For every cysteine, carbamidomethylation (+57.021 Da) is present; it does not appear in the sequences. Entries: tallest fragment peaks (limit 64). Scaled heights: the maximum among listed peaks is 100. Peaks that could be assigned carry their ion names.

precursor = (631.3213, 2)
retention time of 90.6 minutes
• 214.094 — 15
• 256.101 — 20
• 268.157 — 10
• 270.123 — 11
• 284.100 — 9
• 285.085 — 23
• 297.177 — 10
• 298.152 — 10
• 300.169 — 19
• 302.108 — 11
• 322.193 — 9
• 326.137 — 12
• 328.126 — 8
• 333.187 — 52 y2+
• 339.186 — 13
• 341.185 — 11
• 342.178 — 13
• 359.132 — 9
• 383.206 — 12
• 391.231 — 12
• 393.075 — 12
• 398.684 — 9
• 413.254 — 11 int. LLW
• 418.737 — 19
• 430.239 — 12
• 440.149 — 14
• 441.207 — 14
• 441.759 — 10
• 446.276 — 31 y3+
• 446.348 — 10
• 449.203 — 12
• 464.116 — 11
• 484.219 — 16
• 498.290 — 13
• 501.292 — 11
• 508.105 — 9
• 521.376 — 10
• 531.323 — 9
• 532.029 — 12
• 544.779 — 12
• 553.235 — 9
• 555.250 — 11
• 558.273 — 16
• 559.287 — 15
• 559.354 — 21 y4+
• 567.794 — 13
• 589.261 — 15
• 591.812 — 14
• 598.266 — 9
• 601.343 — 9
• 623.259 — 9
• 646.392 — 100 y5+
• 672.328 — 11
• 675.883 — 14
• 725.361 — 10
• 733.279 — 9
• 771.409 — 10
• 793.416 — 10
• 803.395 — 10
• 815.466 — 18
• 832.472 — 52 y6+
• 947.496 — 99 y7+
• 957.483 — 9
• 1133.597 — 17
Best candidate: GAWDWSLLWK (99%)
Precursor error: -0.9 ppm | Explained intensity: 35% | Bonds covered: 6 of 9 | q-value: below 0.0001 | Stretches of unproven order: G1-W3, W9-K10

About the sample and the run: The proteins were cleaved with trypsin. Mass spectrometer: timsTOF Pro.